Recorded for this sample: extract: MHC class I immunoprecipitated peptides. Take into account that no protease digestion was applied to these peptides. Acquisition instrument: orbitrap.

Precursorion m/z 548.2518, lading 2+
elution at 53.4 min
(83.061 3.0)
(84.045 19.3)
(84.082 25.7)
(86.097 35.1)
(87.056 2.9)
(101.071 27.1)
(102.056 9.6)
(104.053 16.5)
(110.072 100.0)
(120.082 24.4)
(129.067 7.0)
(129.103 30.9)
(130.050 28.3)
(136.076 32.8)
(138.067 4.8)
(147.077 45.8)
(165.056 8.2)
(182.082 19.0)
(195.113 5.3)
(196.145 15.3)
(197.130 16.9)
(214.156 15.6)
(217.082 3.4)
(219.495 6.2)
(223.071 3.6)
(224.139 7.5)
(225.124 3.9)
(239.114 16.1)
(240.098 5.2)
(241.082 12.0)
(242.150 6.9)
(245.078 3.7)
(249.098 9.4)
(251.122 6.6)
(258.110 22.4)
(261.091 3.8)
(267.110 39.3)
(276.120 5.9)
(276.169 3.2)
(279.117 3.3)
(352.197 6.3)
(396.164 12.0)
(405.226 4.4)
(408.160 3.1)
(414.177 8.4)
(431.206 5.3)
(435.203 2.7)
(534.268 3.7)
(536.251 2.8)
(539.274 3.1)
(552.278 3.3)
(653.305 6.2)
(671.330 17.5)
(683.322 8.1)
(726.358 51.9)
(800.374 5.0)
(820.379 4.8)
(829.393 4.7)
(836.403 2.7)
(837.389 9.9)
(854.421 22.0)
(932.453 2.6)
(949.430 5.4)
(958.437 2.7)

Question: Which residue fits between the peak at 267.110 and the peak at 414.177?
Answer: Gap 147.067: phenylalanine (F), residue mass 147.068.

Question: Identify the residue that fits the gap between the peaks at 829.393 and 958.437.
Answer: The difference is 129.044, which corresponds to glutamate (E), residue mass 129.043.

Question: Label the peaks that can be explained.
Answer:
  147.077 y1+
  276.120 y2+
  829.393 y6+
  958.437 y7+
  267.110 b2+
  414.177 b3+
  820.379 b6+
  949.430 b7+
  129.067 y1-H2O+
  130.050 y1-NH3+
  258.110 y2-H2O+
  249.098 b2-H2O+
  396.164 b3-H2O+
  671.330 b5-H2O+
  239.114 a2+
  251.122 internal-FM-CO
  261.091 internal-ME
  276.169 internal-FK
  279.117 internal-FM
  408.160 internal-FME
  84.045 E-H2O immonium
  84.082 K-NH3 immonium
  101.071 Q immonium
  102.056 E immonium
  104.053 M immonium
  110.072 H immonium
  120.082 F immonium

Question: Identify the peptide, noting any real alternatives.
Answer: {"HEFKFMEQ": "99%"}

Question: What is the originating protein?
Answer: Syndetin (VPS50, Q96JG6), residues 484 to 491.

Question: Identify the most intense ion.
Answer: The ion H immonium gives the peak at m/z 110.072; it corresponds to the immonium ion of histidine.

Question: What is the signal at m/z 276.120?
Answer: The peak at m/z 276.120 is assigned to y2+, which represents the last 2 residues (EQ), charge 1+.